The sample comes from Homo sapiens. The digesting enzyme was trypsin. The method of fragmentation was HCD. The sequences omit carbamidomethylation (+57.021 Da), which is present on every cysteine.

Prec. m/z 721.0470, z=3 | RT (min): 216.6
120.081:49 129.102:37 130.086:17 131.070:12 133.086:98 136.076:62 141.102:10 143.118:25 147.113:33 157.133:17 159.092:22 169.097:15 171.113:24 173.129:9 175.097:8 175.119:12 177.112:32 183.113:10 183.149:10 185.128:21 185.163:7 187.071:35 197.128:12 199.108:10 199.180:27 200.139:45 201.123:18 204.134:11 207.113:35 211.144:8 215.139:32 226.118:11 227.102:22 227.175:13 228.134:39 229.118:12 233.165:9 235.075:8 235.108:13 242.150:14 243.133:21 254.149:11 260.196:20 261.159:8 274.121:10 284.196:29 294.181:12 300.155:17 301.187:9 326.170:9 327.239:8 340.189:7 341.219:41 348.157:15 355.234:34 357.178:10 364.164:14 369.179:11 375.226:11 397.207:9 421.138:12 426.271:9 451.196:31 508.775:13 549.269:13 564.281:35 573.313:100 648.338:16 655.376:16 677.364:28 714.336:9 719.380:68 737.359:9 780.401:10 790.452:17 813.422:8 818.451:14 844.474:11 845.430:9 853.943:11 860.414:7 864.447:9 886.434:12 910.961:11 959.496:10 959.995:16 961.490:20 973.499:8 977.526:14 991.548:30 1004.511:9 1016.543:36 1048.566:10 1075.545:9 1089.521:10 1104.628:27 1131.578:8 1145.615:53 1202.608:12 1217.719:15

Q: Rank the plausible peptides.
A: {"GILAIAWSM[Oxidation]ADPELLLSCGK": "very likely, 90%"}

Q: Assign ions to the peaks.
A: 129.10 = y1-H2O, 1016.54 = y9, 564.28 = y5, 355.23 = b4, 147.11 = y1, 451.20 = y4, 284.20 = b3, 677.36 = y6, 143.12 = a2, 171.11 = b2, 159.09 = imm(W), 790.45 = y7, 130.09 = y1-NH3, 364.16 = y3, 508.78 = y9²⁺, 1202.61 = y11, 421.14 = internal SM[Oxidation]AD, 204.13 = y2, 959.50 = b9, 327.24 = a4, 1131.58 = y10